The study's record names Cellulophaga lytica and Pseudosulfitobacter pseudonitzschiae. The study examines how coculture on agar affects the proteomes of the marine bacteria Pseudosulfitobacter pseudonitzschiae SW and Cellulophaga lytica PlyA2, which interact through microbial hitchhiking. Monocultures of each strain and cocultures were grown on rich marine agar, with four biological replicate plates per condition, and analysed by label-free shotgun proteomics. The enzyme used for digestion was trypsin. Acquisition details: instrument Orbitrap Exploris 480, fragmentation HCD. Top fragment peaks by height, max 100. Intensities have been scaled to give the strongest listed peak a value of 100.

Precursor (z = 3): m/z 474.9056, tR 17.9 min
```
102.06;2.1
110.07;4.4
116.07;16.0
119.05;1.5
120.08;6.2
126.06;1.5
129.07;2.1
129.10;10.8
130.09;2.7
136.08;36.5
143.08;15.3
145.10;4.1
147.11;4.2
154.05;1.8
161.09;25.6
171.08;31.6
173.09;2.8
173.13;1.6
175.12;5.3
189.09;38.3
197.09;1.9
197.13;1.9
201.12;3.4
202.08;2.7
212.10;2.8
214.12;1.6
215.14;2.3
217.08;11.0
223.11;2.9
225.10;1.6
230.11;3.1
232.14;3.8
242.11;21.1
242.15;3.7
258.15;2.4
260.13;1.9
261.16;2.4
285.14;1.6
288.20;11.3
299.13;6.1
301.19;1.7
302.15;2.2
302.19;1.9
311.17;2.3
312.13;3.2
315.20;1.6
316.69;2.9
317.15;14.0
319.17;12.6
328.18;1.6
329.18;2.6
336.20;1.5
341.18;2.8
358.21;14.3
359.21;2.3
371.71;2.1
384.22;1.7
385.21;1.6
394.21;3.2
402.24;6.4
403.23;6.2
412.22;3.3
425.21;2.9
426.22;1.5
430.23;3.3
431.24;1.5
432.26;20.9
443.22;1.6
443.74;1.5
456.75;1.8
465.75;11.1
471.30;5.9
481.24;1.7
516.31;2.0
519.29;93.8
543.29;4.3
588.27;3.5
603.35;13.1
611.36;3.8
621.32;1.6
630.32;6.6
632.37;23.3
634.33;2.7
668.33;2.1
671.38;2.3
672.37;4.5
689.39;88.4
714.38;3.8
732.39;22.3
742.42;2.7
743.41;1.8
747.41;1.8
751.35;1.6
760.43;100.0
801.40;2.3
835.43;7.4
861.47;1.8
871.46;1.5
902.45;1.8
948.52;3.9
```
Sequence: YSSHLYSNLPNK
P(correct): 0.90
Molecular formula: C64H95N17O20 | Precursor error: +0.7 ppm | Matched intensity: 15% | Bonds covered: 9 of 11 | Protein's organism: Cellulophaga lytica
What each peak is: H immonium 110.07, y1-H2O 129.10, y1-NH3 130.09, Y immonium 136.08, y1 147.11, a2 223.11, y2 261.16, y3-NH3 341.18, y3 358.21, y8-H2O++ 465.75, y4 471.30, y9++ 543.29, b5 588.27, y11-H2O++ 621.32, y11++ 630.32, y6 672.37, b6 751.35, y7 835.43, y8 948.52